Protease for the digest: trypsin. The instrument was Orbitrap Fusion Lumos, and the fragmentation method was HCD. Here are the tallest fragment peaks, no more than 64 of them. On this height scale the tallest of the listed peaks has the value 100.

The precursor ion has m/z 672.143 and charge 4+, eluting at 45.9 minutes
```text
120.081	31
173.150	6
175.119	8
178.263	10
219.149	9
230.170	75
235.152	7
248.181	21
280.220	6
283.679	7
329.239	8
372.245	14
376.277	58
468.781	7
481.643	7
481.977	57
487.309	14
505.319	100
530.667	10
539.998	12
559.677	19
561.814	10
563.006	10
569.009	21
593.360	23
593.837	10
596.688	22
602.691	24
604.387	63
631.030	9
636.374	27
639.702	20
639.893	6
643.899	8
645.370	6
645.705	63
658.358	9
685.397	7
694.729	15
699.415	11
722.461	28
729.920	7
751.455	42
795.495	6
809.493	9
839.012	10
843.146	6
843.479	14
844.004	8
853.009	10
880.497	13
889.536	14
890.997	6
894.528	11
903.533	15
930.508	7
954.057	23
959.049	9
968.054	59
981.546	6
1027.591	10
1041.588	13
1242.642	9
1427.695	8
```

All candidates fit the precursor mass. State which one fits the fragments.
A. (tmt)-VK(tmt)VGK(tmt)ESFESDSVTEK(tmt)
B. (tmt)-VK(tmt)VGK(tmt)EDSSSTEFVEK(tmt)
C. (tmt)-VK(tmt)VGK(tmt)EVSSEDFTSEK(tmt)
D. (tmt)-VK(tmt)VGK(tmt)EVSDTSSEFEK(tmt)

(B)

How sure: firm
Interpreted peaks: 505.319 (y2) | 230.170 (cleaved tag) | 604.387 (y3) | 645.705 (b12^3) | 968.054 (b12^2) | 376.277 (y1) | 481.977 (b7^3) | 751.455 (y4) | 120.081 (imm F) | 722.461 (b7^2) | 602.691 (b11^3) | 569.009 (b10^3) | 903.533 (b11^2) | 694.729 (b13^3) | 487.309 (y2-H2O) | 1041.588 (b13^2) | 880.497 (y5) | 539.998 (b9^3) | 894.528 (b11-H2O^2) | 853.009 (b10^2) | 959.049 (b12-H2O^2) | 1242.642 (y9) | 809.493 (b9^2) | 844.004 (b10-H2O^2) | 329.239 (b1) | 981.546 (y6)